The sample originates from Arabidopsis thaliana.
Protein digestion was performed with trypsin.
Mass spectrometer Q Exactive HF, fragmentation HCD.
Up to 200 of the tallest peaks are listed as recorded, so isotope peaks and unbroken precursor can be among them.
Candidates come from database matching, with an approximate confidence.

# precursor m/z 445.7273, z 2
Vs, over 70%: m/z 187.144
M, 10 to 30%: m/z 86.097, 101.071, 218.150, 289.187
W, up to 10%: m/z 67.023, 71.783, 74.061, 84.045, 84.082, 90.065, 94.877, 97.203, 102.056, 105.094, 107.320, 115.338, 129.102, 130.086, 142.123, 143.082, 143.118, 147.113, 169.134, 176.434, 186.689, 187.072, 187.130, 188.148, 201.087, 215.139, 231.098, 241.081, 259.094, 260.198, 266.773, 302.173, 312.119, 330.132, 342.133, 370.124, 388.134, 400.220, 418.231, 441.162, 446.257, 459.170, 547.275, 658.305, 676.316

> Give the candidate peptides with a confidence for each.
1) TIEEEAAK	near certain, 99%

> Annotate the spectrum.
mz,ion
74.06,a(1)
84.05,imm. E-H2O
84.08,imm. K-NH3
86.10,imm. L/I
102.06,imm. E
129.10,y(1)-H2O
130.09,y(1)-NH3
143.08,int(AA)
147.11,y(1)
187.14,a(2)
188.15,a(2) M+1
201.09,int(EA)
215.14,b(2)
218.15,y(2)
231.10,int(EE-CO)
241.08,int(EE-H2O)
259.09,int(EE)
289.19,y(3)
312.12,int(EEA-H2O)
330.13,int(EEA)
370.12,int(EEE-H2O)
388.13,int(EEE)
400.22,y(4)-H2O
418.23,y(4)
459.17,int(EEEA)
547.28,y(5)
658.31,y(6)-H2O
676.32,y(6)

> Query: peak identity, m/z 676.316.
mz=676.316; ion=y(6); description=the last 6 residues (EEEAAK), charge 1+